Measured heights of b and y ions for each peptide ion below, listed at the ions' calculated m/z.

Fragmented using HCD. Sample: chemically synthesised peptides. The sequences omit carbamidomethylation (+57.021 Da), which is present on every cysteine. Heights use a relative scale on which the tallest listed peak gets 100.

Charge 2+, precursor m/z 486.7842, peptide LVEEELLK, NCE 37
147.113	55	y1+
213.160	47	b2+
260.197	100	y2+
342.202	4	b3+
373.281	44	y3+
471.245	5	b4+
502.324	25	y4+
600.288	11	b5+
631.366	24	y5+
713.372	2	b6+
760.409	67	y6+
859.477	23	y7+

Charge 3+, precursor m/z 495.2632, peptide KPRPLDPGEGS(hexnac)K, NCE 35
147.113	8	y1+
354.214	3	b6++
382.256	7	b3+
431.251	1	b8++
495.772	3	b9++
524.283	2	b10++
592.393	3	b5+
707.420	100	b6+
861.494	4	b8+
990.537	7	b9+
1047.558	5	b10+

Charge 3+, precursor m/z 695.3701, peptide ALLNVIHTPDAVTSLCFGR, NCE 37
175.119	14	y1+
185.128	70	b2+
232.140	10	y2+
298.213	9	b3+
326.665	3	y5++
379.209	22	y3+
412.255	6	b4+
420.705	1	y7++
511.324	12	b5+
537.801	4	b10++
539.240	66	y4+
573.319	2	b11++
611.798	1	y11++
624.408	4	b6+
652.324	39	y5+
730.851	3	y13++
739.356	66	y6+
761.467	8	b7+
840.403	100	y7+
862.515	20	b8+
893.949	2	y16++
939.472	13	y8+
950.491	2	y17++
1010.509	19	y9+
1074.594	9	b10+
1125.536	6	y10+
1145.631	14	b11+
1222.589	55	y11+
1244.700	2	b12+
1323.636	15	y12+
1460.695	9	y13+
1573.779	1	y14+

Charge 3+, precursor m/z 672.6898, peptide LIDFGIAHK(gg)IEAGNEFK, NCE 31
147.113	6	y1+
227.175	15	b2+
294.181	8	y2+
342.202	12	b3+
423.224	2	y3+
537.267	2	y4+
546.292	1	b5+
575.299	1	y9++
594.288	4	y5+
643.828	13	y10++
665.325	8	y6+
679.347	14	y11++
735.889	5	y12++
764.399	26	y13++
794.368	9	y7+
837.934	29	y14++
895.447	100	y15++
907.452	8	y8+
951.989	14	y16++
1149.590	6	y9+
1286.649	4	y10+
1357.686	2	y11+

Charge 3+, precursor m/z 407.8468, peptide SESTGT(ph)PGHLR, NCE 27
175.119	33	y1+
213.135	6	y3++
217.082	60	b2+
288.203	10	y2+
290.172	39	y5++
409.189	16	y7++
425.262	13	y3+
459.713	17	y8++
482.283	17	y4+
503.229	15	y9++
579.336	100	y5+
817.372	12	y7+

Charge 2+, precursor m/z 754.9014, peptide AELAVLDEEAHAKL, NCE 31
132.102	1	y1+
201.087	88	b2+
260.197	12	y2+
314.171	100	b3+
331.234	12	y3+
385.208	84	b4+
468.293	22	y4+
484.277	26	b5+
513.267	6	y9++
539.330	15	y5+
562.801	7	y10++
597.361	5	b6+
598.320	9	y11++
654.862	11	y12++
668.373	9	y6+
712.388	1	b7+
797.415	16	y7+
841.430	1	b8+
912.442	54	y8+
970.473	1	b9+
1025.526	88	y9+
1124.595	45	y10+
1195.632	29	y11+
1249.606	2	b12+
1308.716	8	y12+

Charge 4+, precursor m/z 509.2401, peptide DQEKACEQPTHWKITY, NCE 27
182.081	53	y1+
244.093	30	b2+
283.129	18	y2+
373.135	4	b3+
424.227	5	y6++
431.174	4	b7++
474.751	6	y7++
495.203	3	b8++
501.230	7	b4+
523.277	69	y8++
554.608	31	y13+++
587.306	9	y9++
597.623	100	y14+++
651.828	13	y10++
710.387	13	y5+
731.843	9	y11++
767.361	14	y12++
847.446	5	y6+
1045.547	4	y8+

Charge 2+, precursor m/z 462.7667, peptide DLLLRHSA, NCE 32
177.087	12	y2+
229.118	37	b2+
292.169	2	y5++
314.146	9	y3+
342.202	8	b3+
348.711	17	y6++
374.727	7	b6++
405.253	8	y7++
418.243	8	b7++
470.247	24	y4+
583.331	77	y5+
611.388	21	b5+
696.415	100	y6+
748.446	12	b6+

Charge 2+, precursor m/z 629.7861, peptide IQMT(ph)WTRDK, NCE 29
147.113	16	y1+
242.150	100	b2+
262.140	9	y2+
373.190	10	b3+
418.241	10	y3+
509.215	6	y7++
519.289	32	y4+
705.368	41	y5+
886.382	8	y6+
1017.422	29	y7+
1112.459	5	b8+

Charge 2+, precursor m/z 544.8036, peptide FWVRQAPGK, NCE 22
147.113	28	y1+
204.134	7	y2+
301.187	91	y3+
334.155	33	b2+
372.224	5	y4+
378.230	5	y7++
394.714	11	b6++
443.240	12	b7++
471.269	18	y8++
471.751	7	b8++
500.283	4	y5+
589.325	5	b4+
656.384	13	y6+
717.383	8	b5+
755.452	43	y7+
788.420	100	b6+
941.532	4	y8+
942.494	30	b8+

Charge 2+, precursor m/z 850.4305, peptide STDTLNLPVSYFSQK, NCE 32
147.113	6	y1+
189.087	12	b2+
275.171	4	y2+
304.114	7	b3+
362.203	19	y3+
405.162	21	b4+
478.248	2	y8++
509.272	20	y4+
518.246	6	b5+
632.289	6	b6+
672.335	11	y5+
745.373	11	b7+
759.367	24	y6+
842.425	4	b8+
858.436	3	y7+
955.488	100	y8+
1068.572	19	y9+
1182.615	24	y10+
1295.699	5	y11+

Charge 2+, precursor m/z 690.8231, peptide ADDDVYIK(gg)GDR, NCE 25
175.119	4	y1+
187.071	7	b2+
290.146	2	y2+
302.098	7	b3+
347.167	29	y3+
417.125	31	b4+
433.230	3	y6++
482.764	3	y7++
516.194	23	b5+
540.278	2	y8++
589.305	41	y4+
597.791	12	y9++
655.305	4	y10++
679.257	15	b6+
702.389	41	y5+
792.341	7	b7+
865.453	100	y6+
964.521	16	y7+
1034.479	8	b8+
1079.548	7	y8+
1194.575	6	y9+
1206.527	2	b10+

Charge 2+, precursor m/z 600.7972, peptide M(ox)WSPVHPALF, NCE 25
166.086	55	y1+
279.170	15	y2+
334.122	70	b2+
377.671	3	b6++
390.724	3	y7++
421.154	34	b3+
447.260	33	y4+
461.716	26	b8++
518.258	41	b9++
584.319	11	y5+
754.334	26	b6+
780.440	76	y7+
867.472	100	y8+
922.424	10	b8+
1035.508	29	b9+
1053.552	13	y9+